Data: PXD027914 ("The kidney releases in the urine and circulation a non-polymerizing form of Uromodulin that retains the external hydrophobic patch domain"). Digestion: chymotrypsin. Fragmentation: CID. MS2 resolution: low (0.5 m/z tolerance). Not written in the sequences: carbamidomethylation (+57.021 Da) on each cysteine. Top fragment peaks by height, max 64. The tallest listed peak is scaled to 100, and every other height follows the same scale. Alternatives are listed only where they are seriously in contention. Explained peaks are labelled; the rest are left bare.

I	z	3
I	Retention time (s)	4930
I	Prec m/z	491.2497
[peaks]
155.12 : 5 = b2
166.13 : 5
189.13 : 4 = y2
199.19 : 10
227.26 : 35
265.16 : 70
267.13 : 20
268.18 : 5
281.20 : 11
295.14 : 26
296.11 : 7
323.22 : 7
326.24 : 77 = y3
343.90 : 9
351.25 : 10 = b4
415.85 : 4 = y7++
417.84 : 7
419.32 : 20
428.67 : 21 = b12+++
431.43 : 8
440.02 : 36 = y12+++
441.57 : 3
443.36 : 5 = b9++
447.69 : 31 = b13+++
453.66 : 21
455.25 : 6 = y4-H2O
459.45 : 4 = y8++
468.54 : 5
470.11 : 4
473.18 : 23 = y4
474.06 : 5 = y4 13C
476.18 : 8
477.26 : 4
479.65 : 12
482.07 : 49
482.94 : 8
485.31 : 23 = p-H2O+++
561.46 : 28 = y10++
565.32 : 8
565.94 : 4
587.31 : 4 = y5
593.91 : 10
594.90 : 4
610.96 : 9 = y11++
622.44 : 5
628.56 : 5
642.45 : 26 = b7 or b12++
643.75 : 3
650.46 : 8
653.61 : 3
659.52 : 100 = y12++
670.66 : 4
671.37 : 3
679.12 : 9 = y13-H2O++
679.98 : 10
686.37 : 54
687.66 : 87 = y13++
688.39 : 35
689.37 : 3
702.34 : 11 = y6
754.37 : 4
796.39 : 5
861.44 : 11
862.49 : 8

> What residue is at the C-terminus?
Leucine or isoleucine (L/I).

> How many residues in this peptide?
It contains 14 residues.

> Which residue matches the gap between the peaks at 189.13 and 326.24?
Gap of 137.11 observed, consistent with residue mass 137.06 for histidine (H).

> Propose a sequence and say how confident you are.
PGPVFGSKDNFHGL
Match probability: 99%

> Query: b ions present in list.
b2, b4, b9, b12 and b13.

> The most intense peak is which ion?
Ion y12++ is the peak at m/z 659.52: the last 12 residues (PVFGSKDNFHGL), charge 2+.

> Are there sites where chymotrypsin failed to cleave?
2 (after F5 and F11).

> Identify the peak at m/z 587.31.
m/z 587.31: y5, the last 5 residues (NFHGL), charge 1+.